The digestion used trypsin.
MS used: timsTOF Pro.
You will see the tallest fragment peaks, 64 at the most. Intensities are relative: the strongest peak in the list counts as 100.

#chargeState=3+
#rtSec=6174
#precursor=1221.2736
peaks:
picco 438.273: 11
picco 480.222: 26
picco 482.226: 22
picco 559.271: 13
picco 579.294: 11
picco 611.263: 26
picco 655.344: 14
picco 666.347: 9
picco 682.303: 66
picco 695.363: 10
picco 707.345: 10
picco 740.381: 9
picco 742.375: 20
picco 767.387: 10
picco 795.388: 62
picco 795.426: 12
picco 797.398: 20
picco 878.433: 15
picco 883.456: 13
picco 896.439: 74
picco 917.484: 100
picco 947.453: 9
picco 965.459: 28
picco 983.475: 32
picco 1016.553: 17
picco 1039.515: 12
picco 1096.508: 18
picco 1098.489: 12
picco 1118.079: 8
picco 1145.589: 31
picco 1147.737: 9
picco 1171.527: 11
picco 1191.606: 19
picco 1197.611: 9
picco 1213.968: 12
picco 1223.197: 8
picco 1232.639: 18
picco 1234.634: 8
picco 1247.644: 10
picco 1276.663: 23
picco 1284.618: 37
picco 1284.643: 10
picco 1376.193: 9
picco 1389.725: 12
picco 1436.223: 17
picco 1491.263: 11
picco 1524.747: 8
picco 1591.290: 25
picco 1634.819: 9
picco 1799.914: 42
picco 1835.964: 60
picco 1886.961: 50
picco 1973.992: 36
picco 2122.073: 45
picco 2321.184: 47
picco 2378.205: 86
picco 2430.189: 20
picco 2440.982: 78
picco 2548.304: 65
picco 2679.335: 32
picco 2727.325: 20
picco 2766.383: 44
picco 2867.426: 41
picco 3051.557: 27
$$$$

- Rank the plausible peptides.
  {"[Gln->pyro-Glu]-QELQEALTSMGLGSLFSSPNLSGVSEVPLQVSSMR": "confident, 99%"}

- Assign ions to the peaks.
  917.48 y8; 2378.21 y23; 896.44 b8; 682.30 b6; 2548.30 y25; 795.39 b7; 1886.96 y18; 2321.18 y22; 2766.38 y27; 1799.91 y17; 2867.43 y28; 1284.62 b12; 1973.99 y19; 983.48 b9; 2679.34 y26; 1145.59 y10; 965.46 b9-H2O; 3051.56 y30; 611.26 b5; 480.22 y4; 482.23 b4; 2430.19 b24; 2727.33 b27-H2O; 1096.51 b10-H2O; 1232.64 y11; 1016.55 y9; 878.43 b8-H2O; 438.27 int. VPLQ; 579.29 y5; 1171.53 b11; 767.39 a7; 707.35 y6; 666.35 y12++; 1524.75 b15-NH3

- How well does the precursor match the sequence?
  Calculated m/z 1221.2744 implies an error of -0.7 ppm.

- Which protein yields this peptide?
  Alpha-2-antiplasmin-like (LOC106603572, A0A1S3RM62, Salmo salar), residues 303 to 337; number of other genes with the same peptide: 1.